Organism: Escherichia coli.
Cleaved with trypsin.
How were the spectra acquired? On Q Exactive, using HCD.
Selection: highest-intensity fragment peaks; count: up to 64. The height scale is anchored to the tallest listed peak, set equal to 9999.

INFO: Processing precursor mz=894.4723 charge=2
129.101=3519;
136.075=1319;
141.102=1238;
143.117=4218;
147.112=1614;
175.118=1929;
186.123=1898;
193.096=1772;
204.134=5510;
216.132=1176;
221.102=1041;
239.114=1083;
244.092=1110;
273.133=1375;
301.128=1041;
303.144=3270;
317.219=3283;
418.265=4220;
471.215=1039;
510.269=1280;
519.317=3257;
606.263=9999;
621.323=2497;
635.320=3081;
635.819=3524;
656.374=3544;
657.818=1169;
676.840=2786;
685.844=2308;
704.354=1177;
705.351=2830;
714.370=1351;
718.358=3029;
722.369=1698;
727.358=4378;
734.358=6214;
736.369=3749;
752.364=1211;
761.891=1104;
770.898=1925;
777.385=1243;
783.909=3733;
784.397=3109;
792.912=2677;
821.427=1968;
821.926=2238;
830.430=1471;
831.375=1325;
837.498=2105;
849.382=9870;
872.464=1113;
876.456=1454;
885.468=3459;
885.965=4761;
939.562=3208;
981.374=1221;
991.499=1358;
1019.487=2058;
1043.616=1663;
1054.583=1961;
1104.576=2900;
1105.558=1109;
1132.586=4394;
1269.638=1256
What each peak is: y1-H2O (129.101) | imm. Y (136.075) | y1 (147.112) | y2-H2O (186.123) | y2 (204.134) | internal HT-H2O (221.102) | internal HT (239.114) | b2-NH3 (303.144) | y3 (317.219) | y4 (418.265) | y5 (519.317) | b10^2 (635.320) | b10^2 iso1 (635.819) | y6 (656.374) | b11-H2O^2 (676.840) | b11^2 (685.844) | b12-H2O^2 (727.358) | b12^2 (736.369) | b13-H2O^2 (783.909) | b13-NH3^2 (784.397) | b13^2 (792.912) | b14^2 (821.427) | b14^2 iso1 (821.926) | b6-H2O (831.375) | b6 (849.382) | prec-H2O^2 (885.468) | prec-NH3^2 (885.965) | y9 (939.562) | a8 (991.499) | b8 (1019.487) | a9 (1104.576) | b9 (1132.586) | b10 (1269.638)
First choice: YRNDK[+58.0055]NGIIHTTIGK
Confidence: 70%
Lower-ranked matches: something unlisted - 30%
Neutral mass: 1786.930 Da